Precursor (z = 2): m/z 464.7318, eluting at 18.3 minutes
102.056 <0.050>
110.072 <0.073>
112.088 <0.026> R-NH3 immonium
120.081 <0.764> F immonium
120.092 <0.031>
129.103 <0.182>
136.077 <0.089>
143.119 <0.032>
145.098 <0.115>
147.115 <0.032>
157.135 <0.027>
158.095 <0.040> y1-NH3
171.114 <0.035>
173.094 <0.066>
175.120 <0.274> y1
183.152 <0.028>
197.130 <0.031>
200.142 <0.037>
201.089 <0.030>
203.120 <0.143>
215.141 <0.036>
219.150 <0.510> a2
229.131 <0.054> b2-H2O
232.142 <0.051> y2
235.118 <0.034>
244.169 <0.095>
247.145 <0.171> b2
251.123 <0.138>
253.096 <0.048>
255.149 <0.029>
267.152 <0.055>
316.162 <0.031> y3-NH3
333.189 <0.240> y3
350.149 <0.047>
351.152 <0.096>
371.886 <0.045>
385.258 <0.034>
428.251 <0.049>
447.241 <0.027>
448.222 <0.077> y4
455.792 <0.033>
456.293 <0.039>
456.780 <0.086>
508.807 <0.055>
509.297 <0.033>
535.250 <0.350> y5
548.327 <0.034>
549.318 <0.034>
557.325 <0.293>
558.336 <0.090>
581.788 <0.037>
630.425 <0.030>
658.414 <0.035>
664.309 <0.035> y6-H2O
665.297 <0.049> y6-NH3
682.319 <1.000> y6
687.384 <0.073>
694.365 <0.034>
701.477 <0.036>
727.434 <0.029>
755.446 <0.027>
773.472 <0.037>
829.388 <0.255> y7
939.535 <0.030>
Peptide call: VFFSDTGR [0.99]
Mods: none; Chemical formula: C42H61N11O13; Share of listed intensity explained: 58%; Cleavages seen: 7 of 7; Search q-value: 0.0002; From protein: Yijf periplasmic ecs4873 cc1379 signal domain pm0035 (DEACI_1732, A0A8S0VY43)

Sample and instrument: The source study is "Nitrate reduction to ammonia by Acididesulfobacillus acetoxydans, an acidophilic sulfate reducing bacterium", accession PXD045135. The sample was obtained from Acididesulfobacillus acetoxydans. Conditions of this sample: strain: DSM 29876; material: cells; medium: anoxic basal medium with glycerol and yeast extract; time: mid-exponential phase; treatment: nitrate as electron acceptor (20 mM nitrate). The enzyme used for digestion was trypsin. MS/MS on Orbitrap Exploris 480, fragmentation by HCD.